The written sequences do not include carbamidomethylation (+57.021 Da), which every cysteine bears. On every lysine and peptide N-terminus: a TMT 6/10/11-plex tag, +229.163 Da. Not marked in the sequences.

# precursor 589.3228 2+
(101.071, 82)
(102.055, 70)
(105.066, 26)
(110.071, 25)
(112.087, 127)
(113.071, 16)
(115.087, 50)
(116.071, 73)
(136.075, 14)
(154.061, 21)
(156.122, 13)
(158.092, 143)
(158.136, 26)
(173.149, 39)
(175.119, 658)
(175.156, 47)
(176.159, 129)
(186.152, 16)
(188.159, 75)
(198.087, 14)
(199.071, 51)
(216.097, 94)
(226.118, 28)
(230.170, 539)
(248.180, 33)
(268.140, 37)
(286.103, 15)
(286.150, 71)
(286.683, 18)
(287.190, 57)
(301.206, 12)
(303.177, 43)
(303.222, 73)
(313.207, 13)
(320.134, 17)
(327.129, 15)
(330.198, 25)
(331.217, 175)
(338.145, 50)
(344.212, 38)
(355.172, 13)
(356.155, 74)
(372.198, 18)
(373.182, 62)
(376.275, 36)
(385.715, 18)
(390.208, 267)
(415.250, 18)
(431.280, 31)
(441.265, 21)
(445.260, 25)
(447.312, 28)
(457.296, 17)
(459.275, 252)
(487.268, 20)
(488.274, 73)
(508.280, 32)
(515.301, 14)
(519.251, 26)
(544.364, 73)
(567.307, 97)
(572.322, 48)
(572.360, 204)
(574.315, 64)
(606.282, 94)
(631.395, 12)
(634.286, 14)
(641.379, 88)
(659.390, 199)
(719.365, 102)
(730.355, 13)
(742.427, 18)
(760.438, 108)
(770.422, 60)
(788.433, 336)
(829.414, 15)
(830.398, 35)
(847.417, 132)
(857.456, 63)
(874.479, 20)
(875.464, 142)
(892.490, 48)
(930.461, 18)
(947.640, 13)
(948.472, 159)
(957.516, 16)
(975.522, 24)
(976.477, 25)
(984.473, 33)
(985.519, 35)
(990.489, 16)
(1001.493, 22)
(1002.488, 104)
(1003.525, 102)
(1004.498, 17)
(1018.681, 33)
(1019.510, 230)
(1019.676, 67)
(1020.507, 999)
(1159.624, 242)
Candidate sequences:
* ECSIQRR: more likely than not, 80%
Precursor neutral mass: 1176.631 Da
Peak labels: 101.071 imm. Q; 102.055 imm. E; 112.087 imm. R-17; 158.092 y1-17; 175.119 y1; 230.170 tag ion; 286.683 y4(2+); 313.207 y2-18; 330.198 y5(2+); 331.217 y2; 441.265 y3-18; 459.275 y3; 519.251 b2; 572.360 y4; 606.282 b3; 641.379 y5-18; 659.390 y5; 719.365 b4; 829.414 b5-18; 830.398 b5-17; 847.417 b5; 975.522 a6; 985.519 b6-18; 1003.525 b6

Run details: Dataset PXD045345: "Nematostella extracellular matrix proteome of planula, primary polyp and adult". Taxon: Nematostella vectensis. Recorded for this sample: material: decellularized mesoglea (extracellular matrix). Digested with trypsin. Analysis was carried out on Q Exactive.